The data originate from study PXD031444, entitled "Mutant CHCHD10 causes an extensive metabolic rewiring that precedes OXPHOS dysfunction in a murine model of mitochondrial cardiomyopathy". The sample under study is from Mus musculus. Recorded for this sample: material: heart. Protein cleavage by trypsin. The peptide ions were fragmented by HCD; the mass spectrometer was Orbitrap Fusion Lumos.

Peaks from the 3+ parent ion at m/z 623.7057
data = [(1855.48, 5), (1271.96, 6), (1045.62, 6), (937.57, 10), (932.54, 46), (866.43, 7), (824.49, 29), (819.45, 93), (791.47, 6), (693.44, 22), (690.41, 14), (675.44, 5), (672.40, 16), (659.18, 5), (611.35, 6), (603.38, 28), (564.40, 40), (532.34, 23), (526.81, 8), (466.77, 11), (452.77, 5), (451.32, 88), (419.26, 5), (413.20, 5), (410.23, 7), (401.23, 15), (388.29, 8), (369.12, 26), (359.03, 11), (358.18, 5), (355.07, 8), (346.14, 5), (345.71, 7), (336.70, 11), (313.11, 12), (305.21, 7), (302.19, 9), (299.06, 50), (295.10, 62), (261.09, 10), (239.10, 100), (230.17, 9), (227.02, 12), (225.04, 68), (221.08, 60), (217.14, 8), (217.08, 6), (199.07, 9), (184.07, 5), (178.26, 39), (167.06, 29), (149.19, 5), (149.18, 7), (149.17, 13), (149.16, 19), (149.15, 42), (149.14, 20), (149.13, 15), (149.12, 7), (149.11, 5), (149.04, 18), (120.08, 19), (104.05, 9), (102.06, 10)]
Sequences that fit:
1. [TMTpro]-NIASEIIMEIK[TMTpro] (confidence 0.99)
Mods: a TMTpro tag on the N-terminus and a TMTpro tag on K11; Chemical formula: C71[13C]14H147N15[15N]4O24S; Error: +0.8 ppm; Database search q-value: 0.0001; Protein: Endothelin-converting enzyme 1 (Ece1, Q4PZA2); Residues: 461-471; Species: Mus musculus; Residues whose order the peaks leave open: none
Annotated peaks:
* 451.32 = y1
* 564.40 = y2
* 693.44 = y3
* 824.49 = y4
* 937.57 = y5
* 419.26 = b1
* 532.34 = b2
* 603.38 = b3
* 690.41 = b4
* 819.45 = b5
* 932.54 = b6
* 1045.62 = b7
* 675.44 = y3-H2O
* 672.40 = b4-H2O
* 102.06 = Imm-E
* 104.05 = Imm-M
* 305.21 = whole tag